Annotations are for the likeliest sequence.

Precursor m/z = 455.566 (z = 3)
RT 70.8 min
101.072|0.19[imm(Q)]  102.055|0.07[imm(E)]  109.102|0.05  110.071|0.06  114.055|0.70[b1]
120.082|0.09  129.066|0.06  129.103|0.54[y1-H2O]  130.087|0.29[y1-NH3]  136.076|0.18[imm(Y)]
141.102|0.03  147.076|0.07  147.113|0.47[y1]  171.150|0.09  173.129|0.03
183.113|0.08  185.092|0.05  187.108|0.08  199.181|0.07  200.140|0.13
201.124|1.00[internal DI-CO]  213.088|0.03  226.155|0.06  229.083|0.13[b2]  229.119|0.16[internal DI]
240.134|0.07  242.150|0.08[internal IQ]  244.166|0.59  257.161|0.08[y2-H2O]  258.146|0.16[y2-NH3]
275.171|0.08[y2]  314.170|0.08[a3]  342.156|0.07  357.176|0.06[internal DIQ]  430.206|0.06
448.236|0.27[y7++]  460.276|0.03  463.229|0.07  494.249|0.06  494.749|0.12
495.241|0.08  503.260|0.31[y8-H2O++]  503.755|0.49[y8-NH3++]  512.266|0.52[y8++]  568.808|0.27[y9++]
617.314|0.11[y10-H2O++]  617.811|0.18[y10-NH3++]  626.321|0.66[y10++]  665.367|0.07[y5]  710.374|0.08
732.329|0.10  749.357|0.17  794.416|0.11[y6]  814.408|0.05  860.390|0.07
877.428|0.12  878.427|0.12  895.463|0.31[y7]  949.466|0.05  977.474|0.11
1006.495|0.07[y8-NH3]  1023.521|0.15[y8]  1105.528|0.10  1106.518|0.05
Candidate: [Acetyl]-ADIQTERAYQK
Reliability: 99%
Mods: acetylation on the N-terminus
Molecular formula: C58H93N17O21
Protein match: Small ribosomal subunit protein uS17 (RPS11, P62280)
Location: 2-12
Protein's organism: Homo sapiens
Observed mass: 1363.676 Da
Stretches of unproven order: R7-Y9

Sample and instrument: The biological material was derived from Homo sapiens. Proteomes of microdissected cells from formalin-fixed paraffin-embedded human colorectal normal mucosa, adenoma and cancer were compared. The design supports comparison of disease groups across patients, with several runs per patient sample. Sample conditions: material: colorectal tissue, microdissected cells (FFPE); clinical group: cancer. For digestion, trypsin was used. Ions fragmented via HCD.